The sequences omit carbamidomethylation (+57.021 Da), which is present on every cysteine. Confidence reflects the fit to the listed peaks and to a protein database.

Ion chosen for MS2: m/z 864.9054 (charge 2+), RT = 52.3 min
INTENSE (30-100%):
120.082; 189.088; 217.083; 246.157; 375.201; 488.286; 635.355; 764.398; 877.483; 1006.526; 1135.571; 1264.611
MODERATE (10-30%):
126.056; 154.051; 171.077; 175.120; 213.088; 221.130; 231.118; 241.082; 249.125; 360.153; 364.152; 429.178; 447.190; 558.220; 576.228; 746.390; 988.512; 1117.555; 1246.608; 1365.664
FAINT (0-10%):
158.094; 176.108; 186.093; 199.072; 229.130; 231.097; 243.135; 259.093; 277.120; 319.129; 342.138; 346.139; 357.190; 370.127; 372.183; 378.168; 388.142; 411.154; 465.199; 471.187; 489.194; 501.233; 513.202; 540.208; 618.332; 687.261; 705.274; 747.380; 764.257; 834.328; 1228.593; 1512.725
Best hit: SEFTEEEIEFLEAR
P(correct): 0.99
PTMs: none | Chemical formula: C76H113N17O29 | Mass error: +4.2 ppm | Residues whose order the peaks leave open: S1-E2
Identified fragments:
ion	m/z
immonium F	120.082
y1-NH3	158.094
y1	175.120
a2	189.088
b2-H2O	199.072
int TE-H2O	213.088
b2	217.083
int FT-CO	221.130
y2-NH3	229.130
int TE	231.097
int EE-H2O	241.082
int EI	243.135
y2	246.157
int FT	249.125
int EE	259.093
int EF	277.120
b3-H2O	346.139
y3-H2O	357.190
b3	364.152
y3	375.201
int EFT	378.168
b4-H2O	447.190
b4	465.199
y4	488.286
b5-H2O	576.228
y5-NH3	618.332
y5	635.355
b6-H2O	705.274
y6-H2O	746.390
y6	764.398
b7-H2O	834.328
y7	877.483
y8-H2O	988.512
y8	1006.526
y9-H2O	1117.555
y9	1135.571
y10-H2O	1246.608
y10	1264.611
y11	1365.664
y12	1512.725

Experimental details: The biological material was derived from Homo sapiens. The fragmentation method was HCD.